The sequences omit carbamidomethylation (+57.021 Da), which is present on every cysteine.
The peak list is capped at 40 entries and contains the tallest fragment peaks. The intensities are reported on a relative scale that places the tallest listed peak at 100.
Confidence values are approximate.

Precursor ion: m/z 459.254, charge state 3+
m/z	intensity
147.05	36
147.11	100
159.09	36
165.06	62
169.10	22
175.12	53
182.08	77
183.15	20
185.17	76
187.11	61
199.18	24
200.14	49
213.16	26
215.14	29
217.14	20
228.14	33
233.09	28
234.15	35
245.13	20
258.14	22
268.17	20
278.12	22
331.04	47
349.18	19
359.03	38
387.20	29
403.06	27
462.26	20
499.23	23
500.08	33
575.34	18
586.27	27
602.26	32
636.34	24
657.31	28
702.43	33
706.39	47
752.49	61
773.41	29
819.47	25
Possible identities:
* YNILVHDFVQK, good
PTMs: none; Formula: C65H98N16O17; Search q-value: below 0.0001; Neutral mass: 1374.740 Da
Peak annotations: 147.11 [y1], 258.14 [y2-NH3], 278.12 [b2], 387.20 [y6^2], 636.34 [y5], 773.41 [y6]

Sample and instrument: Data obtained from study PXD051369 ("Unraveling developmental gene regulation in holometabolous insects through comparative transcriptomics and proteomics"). The sample comes from Bombyx mori. The sample: material: whole animal; time: egg, freshly laid (white); stage: egg. The protein sample was treated with trypsin for digestion. Recorded with HCD fragmentation (instrument: Orbitrap Exploris 480).